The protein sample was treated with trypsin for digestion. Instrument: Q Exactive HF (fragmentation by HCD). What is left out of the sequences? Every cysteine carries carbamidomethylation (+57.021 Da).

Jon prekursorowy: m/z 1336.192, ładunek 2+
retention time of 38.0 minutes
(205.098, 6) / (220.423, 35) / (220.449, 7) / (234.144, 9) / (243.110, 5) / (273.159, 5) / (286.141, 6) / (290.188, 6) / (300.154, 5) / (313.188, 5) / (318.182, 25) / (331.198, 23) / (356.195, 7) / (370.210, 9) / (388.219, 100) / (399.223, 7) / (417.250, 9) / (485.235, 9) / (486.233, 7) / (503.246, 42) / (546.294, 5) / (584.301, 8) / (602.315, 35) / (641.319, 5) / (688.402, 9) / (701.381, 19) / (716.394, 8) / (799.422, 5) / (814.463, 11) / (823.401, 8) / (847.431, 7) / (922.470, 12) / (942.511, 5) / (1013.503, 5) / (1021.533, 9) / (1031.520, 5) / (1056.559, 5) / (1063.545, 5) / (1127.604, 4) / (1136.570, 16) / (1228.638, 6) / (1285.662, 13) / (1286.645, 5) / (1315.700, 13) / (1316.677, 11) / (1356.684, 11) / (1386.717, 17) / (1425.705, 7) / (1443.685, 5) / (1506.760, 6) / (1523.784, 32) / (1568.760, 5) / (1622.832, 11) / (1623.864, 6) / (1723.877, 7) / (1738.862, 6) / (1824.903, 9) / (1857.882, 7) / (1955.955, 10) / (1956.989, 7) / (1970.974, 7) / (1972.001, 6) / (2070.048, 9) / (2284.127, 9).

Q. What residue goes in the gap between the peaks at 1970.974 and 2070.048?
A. The step is 99.074; valine (V) has residue mass 99.068 and matches it.

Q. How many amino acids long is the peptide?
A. Residue count: 26.

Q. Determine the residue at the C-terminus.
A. K = lysine.

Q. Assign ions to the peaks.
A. 388.22: y4, 503.25: y5, 602.32: y6, 1523.78: y15, 318.18: b3, 331.20: y3, 701.38: y7, 1386.72: y14, 1285.66: b12, 1315.70: y13, 1622.83: y16, 814.46: y8, 1356.68: b13, 1955.96: y19, 234.14: y2, 688.40: a7, 2284.13: b22, 370.21: y4-H2O, 485.24: y5-H2O, 2070.05: b20, 417.25: b4, 716.39: b7, 584.30: y6-H2O, 1857.88: b18, 399.22: int(GIVE), 1970.97: b19, 847.43: b8, 1723.88: y17, 1425.71: b14-H2O, 1228.64: y12, 205.10: b2, 290.19: a3, 1506.76: y15-NH3, 286.14: int(VEG), 1031.52: b10-H2O, 546.29: b5, 1063.55: y21 2+, 942.51: y9, 1056.56: y10, 300.15: int(EGL), 313.19: y3-H2O, 243.11: int(NQ), 1127.60: y11

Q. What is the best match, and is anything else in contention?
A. FGIVEGLMTTVHASTANQLVVDGPSK (0.99)

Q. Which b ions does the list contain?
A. b2, b3, b4, b5, b7, b8, b12, b13, b18, b19, b20 and b22.

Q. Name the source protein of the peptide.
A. Glyceraldehyde-3-phosphate dehydrogenase (PF3D7_1462800, Q8IKK7), residues 169 to 194.

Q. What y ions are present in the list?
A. y2, y3, y4, y5, y6, y7, y8, y9, y10, y11, y12, y13, y14, y15, y16, y17, y19 and y21.

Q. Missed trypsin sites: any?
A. Missed cleavages: none.